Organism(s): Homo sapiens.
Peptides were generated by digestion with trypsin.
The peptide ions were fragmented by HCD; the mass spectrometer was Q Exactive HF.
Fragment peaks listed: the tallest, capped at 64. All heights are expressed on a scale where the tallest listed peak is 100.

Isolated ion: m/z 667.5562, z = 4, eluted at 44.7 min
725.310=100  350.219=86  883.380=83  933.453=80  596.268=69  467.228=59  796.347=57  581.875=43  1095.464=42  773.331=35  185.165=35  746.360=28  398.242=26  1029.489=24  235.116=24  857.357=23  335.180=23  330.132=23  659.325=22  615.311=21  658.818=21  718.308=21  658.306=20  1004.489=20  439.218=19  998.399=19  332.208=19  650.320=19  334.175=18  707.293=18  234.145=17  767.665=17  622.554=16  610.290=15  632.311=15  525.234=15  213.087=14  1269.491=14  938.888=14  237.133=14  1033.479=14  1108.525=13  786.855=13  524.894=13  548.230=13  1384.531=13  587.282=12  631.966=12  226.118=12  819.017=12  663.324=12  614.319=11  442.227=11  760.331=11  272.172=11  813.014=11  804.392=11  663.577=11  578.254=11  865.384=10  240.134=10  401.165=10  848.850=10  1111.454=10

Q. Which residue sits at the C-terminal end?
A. R, arginine.

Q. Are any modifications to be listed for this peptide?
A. Yes. Modification entry: propionamide on C13.

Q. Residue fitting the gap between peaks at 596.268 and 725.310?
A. With a residue mass of 129.043, glutamate (E) matches the gap of 129.042.

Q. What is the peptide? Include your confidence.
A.
1) LVHPTDKYSNKDC[Propionamide]PDSAEEYER [90%]

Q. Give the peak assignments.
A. 185.165 -> a2, 213.087 -> int(PD), 237.133 -> int(VH), 330.132 -> int(AEE), 332.208 -> b3-H2O, 350.219 -> b3, 442.227 -> int(PTDK), 467.228 -> y3, 548.230 -> y9++, 578.254 -> y4-H2O, 596.268 -> y4, 707.293 -> y17+++, 725.310 -> y5, 773.331 -> y19+++, 796.347 -> y6, 819.017 -> y20+++, 848.850 -> y14-NH3++, 857.357 -> y14++, 865.384 -> y7-H2O, 883.380 -> y7, 938.888 -> y15++, 998.399 -> y8, 1095.464 -> y9, 1269.491 -> y10, 1384.531 -> y11